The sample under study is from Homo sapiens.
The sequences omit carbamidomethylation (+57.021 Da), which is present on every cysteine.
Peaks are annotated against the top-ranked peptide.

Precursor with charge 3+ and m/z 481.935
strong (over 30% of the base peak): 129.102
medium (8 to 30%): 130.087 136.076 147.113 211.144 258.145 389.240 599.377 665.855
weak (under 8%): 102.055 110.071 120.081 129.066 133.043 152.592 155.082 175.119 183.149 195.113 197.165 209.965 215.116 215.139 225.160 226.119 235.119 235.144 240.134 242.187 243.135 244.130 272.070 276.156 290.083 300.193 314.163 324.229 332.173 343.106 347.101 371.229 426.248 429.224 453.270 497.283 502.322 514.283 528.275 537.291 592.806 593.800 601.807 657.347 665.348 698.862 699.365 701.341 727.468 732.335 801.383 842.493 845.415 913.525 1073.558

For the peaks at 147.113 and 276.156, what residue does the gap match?
Gap: 129.043 | Match: glutamate (E) | Residue mass: 129.043

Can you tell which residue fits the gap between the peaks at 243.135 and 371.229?
Between the peaks lies a gap of 128.094, matching lysine (K), for which the residue mass is 128.095.

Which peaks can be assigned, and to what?
* 102.055 = immonium E
* 129.102 = y1-H2O
* 130.087 = y1-NH3
* 133.043 = immonium C(cam)
* 147.113 = y1
* 215.139 = a2
* 243.135 = b2
* 258.145 = y2-H2O
* 276.156 = y2
* 347.101 = internal GCE
* 371.229 = b3
* 389.240 = y3
* 528.275 = b9²⁺
* 537.291 = y9²⁺
* 657.347 = y11-NH3²⁺
* 665.855 = y11²⁺
* 1073.558 = y9

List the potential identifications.
LEKLGCEPKLEK (99%)

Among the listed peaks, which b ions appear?
b2, b3 and b9.